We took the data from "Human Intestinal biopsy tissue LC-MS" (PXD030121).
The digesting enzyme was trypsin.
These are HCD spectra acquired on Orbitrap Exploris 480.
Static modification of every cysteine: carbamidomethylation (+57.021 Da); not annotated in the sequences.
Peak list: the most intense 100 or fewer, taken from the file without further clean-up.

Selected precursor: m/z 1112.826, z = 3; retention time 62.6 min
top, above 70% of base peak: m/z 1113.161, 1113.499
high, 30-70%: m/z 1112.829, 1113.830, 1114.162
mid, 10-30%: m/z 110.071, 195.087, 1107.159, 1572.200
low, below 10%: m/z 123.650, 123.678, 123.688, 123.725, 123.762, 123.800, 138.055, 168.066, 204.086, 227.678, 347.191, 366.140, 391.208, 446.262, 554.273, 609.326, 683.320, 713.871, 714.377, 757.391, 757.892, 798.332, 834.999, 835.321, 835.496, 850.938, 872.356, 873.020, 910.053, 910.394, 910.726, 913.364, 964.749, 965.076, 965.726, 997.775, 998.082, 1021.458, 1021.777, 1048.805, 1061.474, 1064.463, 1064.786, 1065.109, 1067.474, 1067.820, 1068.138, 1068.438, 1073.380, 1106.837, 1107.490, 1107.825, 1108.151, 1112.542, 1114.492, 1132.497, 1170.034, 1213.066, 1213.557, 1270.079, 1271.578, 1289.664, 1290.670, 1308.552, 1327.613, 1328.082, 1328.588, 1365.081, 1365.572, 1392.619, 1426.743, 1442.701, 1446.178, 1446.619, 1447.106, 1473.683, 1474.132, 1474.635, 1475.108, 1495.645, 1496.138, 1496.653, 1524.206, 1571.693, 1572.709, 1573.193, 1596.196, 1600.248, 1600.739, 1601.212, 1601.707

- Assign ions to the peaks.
  * 347.19 = y3 +AEK
* 446.26 = y4 +V
* 609.33 = y5 +Y
* 835.50 = y7 +LL
* 1289.66 = y11
* 1426.74 = y12 +H
* 713.87 = y12++
* 757.39 = y13++ +S
* 1270.08 = y21++
* 1571.69 = y26++
* 195.09 = b2 +HG
* 391.21 = b4 +PV
* 554.27 = b5 +Y
* 683.32 = b6 +E
* 798.33 = b7 +D
* 913.36 = b8 +D
* 1073.38 = b9 +C
* 1495.65 = b25++
* 1106.84 = prec-H2O+++
* 1112.83 = prec+++
* 110.07 = imm. H
* 714.38 = y12++ M+1
* 757.89 = y13++ M+1
* 1113.16 = prec+++ M+1
* 1113.50 = prec+++ M+2
* 1113.83 = prec+++ M+3
* 1290.67 = y11 M+1
* 1496.14 = b25++ M+1
* 1572.20 = y26++ M+1
* 1572.71 = y26++ M+2

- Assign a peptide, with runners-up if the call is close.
    HGPVYEDDCFGCLSWSHSETHLLYVAEK - very strong

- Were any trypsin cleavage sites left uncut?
  None present.